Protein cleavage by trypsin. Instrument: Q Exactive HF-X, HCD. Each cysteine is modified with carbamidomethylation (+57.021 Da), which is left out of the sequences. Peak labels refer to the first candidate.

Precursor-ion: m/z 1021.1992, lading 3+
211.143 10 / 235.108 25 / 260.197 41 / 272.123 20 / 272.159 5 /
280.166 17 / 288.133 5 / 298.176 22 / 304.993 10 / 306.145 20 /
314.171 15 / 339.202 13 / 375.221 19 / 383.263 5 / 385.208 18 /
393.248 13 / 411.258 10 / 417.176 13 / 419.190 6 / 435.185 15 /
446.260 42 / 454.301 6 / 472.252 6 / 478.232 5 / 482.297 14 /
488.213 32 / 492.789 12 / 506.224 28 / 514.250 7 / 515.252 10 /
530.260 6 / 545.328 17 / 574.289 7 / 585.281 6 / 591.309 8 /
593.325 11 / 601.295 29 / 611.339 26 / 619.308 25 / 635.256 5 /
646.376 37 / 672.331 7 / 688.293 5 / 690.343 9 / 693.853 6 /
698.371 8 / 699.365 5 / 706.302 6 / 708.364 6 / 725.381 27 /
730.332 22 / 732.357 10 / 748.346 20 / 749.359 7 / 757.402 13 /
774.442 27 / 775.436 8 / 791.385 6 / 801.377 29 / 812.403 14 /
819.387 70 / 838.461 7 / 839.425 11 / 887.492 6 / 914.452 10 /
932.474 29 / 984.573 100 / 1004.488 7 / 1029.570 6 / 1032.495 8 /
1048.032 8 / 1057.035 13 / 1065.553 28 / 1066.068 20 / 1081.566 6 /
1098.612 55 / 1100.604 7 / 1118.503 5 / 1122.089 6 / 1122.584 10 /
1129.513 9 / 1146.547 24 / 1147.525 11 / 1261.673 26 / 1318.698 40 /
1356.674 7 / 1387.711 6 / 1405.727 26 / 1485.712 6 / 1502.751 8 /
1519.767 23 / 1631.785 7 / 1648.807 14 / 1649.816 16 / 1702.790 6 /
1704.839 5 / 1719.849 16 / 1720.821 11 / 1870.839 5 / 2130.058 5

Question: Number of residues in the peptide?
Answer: It contains 29 residues.

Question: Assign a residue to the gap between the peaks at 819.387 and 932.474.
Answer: Gap 113.087: leucine or isoleucine (L/I), residue mass 113.084.

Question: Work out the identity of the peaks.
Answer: 260.197 y2 +IK, 375.221 y3 +D, 446.260 y4 +A, 545.328 y5 +V, 646.376 y6 +T, 774.442 y7 +Q, 984.573 y9 +PI, 492.789 y9^2, 1098.612 y10 +N, 1261.673 y11 +Y, 1318.698 y12 +G, 1405.727 y13 +S, 1519.767 y14 +N, 1648.807 y15 +E, 1719.849 y16 +A, 1065.553 y20^2, 1122.089 y21^2 +I, 235.108 b2 +SF, 306.145 b3 +A, 435.185 b4 +E, 506.224 b5 +A, 619.308 b6 +L, 748.346 b7 +E, 819.387 b8 +A, 932.474 b9 +I, 757.402 y7-17, 1387.711 y13-18, 1502.751 y14-17, 1631.785 y15-17, 1057.035 y20-17^2, 288.133 b3-18, 417.176 b4-18, 488.213 b5-18, 601.295 b6-18, 730.332 b7-18, 801.377 b8-18, 914.452 b9-18, 591.309 a6, 211.143 internal IP, 272.123 internal AEA, 272.159 internal SLA, 280.166 internal PLS-18, 298.176 internal PLS, 314.171 internal EAL, 339.202 internal PIQ, 385.208 internal AEAL, 411.258 internal IPLS, 419.190 internal FAEA, 482.297 internal PLSLA, 611.339 internal PLSLAE, 1122.584 y21^2+i, 1649.816 y15+i

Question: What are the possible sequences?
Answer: SFAEALEAIPLSLAENSGYNPIQTVADIK (very high)

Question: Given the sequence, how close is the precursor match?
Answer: We calculate m/z 1021.1958, so the error is +3.3 ppm.

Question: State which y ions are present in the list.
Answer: y2, y3, y4, y5, y6, y7, y9, y10, y11, y12, y13, y14, y15, y16, y20 and y21.